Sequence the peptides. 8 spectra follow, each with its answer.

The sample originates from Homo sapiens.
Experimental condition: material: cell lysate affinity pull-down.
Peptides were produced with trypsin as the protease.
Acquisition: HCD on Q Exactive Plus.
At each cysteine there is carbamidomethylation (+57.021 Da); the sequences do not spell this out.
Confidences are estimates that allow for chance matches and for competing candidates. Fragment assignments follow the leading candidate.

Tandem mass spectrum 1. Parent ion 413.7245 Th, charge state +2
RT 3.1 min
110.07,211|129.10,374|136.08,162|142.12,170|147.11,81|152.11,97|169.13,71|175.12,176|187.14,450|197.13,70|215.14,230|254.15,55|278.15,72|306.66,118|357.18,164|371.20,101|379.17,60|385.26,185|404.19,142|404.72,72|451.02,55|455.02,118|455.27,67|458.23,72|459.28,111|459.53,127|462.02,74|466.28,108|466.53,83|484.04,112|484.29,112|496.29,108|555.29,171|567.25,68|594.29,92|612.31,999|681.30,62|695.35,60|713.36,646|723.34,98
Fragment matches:
y1 +K: 147.11
y3 +HS: 371.20
y4 +S: 458.23
y5 +P: 555.29
y5^2+: 278.15
y6 +G: 612.31
y6^2+: 306.66
y7 +T: 713.36
y7^2+: 357.18
b2 +LT: 215.14
y1-18: 129.10
y7-18: 695.35
b2-18: 197.13
b3-18: 254.15
a2: 187.14
parent-18^2+: 404.72
internal GPSH: 379.17
imm. H: 110.07
Candidates: {"LTGPSHSK": "very strong, 99%"}
Explained intensity: 63% | Source protein: Protein polybromo-1 (PBRM1, Q86U86) | Species: Homo sapiens

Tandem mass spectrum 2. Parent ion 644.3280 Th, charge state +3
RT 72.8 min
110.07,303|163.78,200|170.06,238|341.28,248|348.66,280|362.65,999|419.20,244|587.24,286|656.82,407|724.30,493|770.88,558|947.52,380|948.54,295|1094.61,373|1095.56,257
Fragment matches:
y8: 947.52
y9 +F: 1094.61
b5: 587.24
b6 +H: 724.30
b6^2+: 362.65
b7^2+ +L: 419.20
b11^2+: 656.82
b13^2+ +LD: 770.88
imm. H: 110.07
Candidates: {"REEDGHLFSQLLDMLK": "strong, 90%"}
Explained intensity: 73% | Source protein: RNA helicase aquarius (AQR, O60306) | Species: Homo sapiens

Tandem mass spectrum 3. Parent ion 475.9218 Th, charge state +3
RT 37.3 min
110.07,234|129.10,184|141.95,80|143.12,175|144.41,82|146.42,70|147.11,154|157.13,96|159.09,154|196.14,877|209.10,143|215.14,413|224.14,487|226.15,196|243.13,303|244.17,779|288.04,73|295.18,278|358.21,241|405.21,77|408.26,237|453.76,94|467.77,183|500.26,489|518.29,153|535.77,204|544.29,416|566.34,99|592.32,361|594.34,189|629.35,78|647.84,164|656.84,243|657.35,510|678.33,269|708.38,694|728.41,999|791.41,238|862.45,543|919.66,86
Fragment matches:
y3 +TER: 405.21
y4 +L: 518.29
y5 +C: 678.33
y6 +L: 791.41
y7 +A: 862.45
y8^2+ +H: 500.26
y9^2+ +A: 535.77
y10^2+ +I: 592.32
y11^2+ +E: 656.84
b2 +IE: 243.13
y11-18^2+: 647.84
a2: 215.14
imm. H: 110.07
Candidates: {"IEIAHALCLTER": "very strong, 99%"}
Explained intensity: 33%

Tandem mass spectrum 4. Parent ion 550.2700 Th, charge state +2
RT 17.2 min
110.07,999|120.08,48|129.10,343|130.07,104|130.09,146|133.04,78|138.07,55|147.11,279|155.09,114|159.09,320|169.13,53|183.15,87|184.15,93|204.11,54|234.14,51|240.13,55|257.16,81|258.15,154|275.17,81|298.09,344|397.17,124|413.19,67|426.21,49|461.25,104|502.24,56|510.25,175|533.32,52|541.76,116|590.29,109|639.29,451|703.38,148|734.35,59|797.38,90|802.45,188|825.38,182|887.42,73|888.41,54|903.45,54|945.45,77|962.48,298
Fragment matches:
y1 +K: 147.11
y2 +Q: 275.17
y3 +W: 461.25
y4 +E: 590.29
y5 +L: 703.38
y6 +V: 802.45
y7 +C: 962.48
b2 +HC: 298.09
b3 +V: 397.17
b4 +L: 510.25
b5 +E: 639.29
b6 +W: 825.38
b6^2+: 413.19
y1-18: 129.10
y1-17: 130.09
y2-18: 257.16
y2-17: 258.15
y7-17: 945.45
parent-17^2+: 541.76
internal CVLE: 502.24
imm. H: 110.07
imm. C(cam): 133.04
imm. W: 159.09
Candidates: {"HCVLEWQK": "very strong, 99%"}
Explained intensity: 81% | Source protein: E3 ubiquitin-protein ligase MYCBP2 (MYCBP2, O75592) | Species: Homo sapiens

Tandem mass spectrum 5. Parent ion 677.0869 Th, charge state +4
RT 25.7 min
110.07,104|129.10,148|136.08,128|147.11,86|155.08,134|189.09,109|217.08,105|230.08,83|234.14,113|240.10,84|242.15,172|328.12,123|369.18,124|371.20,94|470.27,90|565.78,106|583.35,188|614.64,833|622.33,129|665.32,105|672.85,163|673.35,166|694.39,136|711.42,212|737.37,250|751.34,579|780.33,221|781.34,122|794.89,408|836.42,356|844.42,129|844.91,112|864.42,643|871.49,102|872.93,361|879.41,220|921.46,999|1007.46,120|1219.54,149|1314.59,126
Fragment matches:
y10^2+: 565.78
y11^2+ +L: 622.33
y12^2+ +T: 672.85
y13^2+ +E: 737.37
y14^2+ +D: 794.89
y15^2+ +V: 844.42
y16^2+ +G: 872.93
y17^2+ +P: 921.46
y17^3+: 614.64
b7: 751.34
b8 +L: 864.42
a8: 836.42
internal PG: 155.08
internal ES-28: 189.09
internal ES: 217.08
internal PGVD: 369.18
y12^2+ isotope: 673.35
Candidates: {"RFESSSGLPGVDETLSQGQSQRPSR": "strong, 90%"}
Explained intensity: 65% | Source protein: Tyrosine-protein phosphatase non-receptor type 13 (PTPN13, Q12923) | Species: Homo sapiens

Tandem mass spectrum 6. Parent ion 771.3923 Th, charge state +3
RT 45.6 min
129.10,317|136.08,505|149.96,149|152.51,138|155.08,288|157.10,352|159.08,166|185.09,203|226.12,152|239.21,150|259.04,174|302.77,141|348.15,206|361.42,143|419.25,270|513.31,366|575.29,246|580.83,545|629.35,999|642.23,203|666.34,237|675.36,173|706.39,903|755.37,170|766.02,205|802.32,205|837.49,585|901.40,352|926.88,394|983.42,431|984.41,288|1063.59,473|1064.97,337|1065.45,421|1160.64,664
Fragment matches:
y4: 513.31
y7 +PQV: 837.49
y7^2+: 419.25
y9 +PE: 1063.59
y10 +P: 1160.64
y10^2+: 580.83
y11^2+ +P: 629.35
y13^2+ +PG: 706.39
b2 +SA: 159.08
b9: 802.32
b7-18: 642.23
internal PG: 155.08
internal PQ: 226.12
Candidates: {"SADGEEAAAVPGPPPEPQVPQLR": "strong, 90%"}
Explained intensity: 50% | Source protein: Protein phosphatase 1 regulatory subunit 35 (PPP1R35, Q8TAP8) | Species: Homo sapiens

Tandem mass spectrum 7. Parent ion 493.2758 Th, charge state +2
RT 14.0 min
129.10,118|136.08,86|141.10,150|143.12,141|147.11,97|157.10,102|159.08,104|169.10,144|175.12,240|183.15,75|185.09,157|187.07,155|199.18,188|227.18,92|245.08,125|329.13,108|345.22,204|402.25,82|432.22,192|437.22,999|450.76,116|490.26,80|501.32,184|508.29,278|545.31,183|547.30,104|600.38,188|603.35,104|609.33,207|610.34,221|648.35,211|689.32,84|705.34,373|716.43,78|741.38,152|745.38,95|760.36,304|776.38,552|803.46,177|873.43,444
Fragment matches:
y1 +R: 175.12
y4 +VAG: 402.25
y5 +V: 501.32
y6 +V: 600.38
b2 +DA: 187.07
a2: 159.08
Candidates: {"DAAQVVVAGR": "strong, 90%"}
Explained intensity: 12% | Source protein: GATOR2 complex protein WDR24 (WDR24, Q96S15) | Species: Homo sapiens

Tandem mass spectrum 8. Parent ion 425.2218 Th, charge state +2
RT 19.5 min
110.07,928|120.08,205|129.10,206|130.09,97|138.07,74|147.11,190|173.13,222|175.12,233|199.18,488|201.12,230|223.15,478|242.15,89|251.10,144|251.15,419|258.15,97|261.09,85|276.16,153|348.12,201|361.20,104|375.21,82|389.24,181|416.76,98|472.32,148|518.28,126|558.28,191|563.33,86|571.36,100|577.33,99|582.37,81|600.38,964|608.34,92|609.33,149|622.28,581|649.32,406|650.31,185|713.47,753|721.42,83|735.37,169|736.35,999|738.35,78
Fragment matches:
y1 +K: 147.11
y2 +E: 276.16
y3 +I: 389.24
y4 +E: 518.28
y5 +M: 649.32
y6 +S: 736.35
b2 +LS: 201.12
y1-18: 129.10
y1-17: 130.09
y2-18: 258.15
a2: 173.13
internal SME: 348.12
Candidates: {"LSMEIEK": "very strong, 99%"}
Explained intensity: 30% | Source protein: Merlin (NF2, P35240) | Species: Homo sapiens